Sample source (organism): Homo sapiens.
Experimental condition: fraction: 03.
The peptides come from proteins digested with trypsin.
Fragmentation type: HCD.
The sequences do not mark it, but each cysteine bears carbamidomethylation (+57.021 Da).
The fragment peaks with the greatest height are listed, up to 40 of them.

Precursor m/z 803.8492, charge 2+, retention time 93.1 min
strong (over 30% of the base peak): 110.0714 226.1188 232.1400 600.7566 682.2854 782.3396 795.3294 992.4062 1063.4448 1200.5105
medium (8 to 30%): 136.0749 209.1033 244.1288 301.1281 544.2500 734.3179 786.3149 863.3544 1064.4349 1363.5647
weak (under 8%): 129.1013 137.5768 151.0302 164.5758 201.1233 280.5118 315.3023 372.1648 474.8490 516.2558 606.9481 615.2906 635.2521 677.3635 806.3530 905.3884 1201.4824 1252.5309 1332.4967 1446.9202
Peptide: [+43.0058]-TVYHAEEVQCDGR (near certain)
Elemental formula: C65H99N21O25S; Error: -0.2 ppm; Matched intensity: 76%; Backbone bonds with an ion: 7 of 12; Protein: Cysteine and glycine-rich protein 2 (CSRP2, Q16527); Protein's organism: Homo sapiens; Precursor neutral mass: 1605.684 Da; Residues whose order the peaks leave open: T1-V2, Q9-D11, G12-R13
Peaks accounted for: 1063.4448: y9, 600.7566: y10 2+, 1200.5105: y10, 992.4062: y8, 110.0714: Imm-H, 682.2854: y11 2+, 795.3294: precursor-NH3 2+, 232.1400: y2, 226.1188: b2-H2O, 544.2500: b4, 136.0749: Imm-Y, 1363.5647: y11, 244.1288: b2, 734.3179: y6, 301.1281: internal-YH, 209.1033: internal-HA, 615.2906: b5, 516.2558: a4, 372.1648: internal-YHA, 635.2521: y5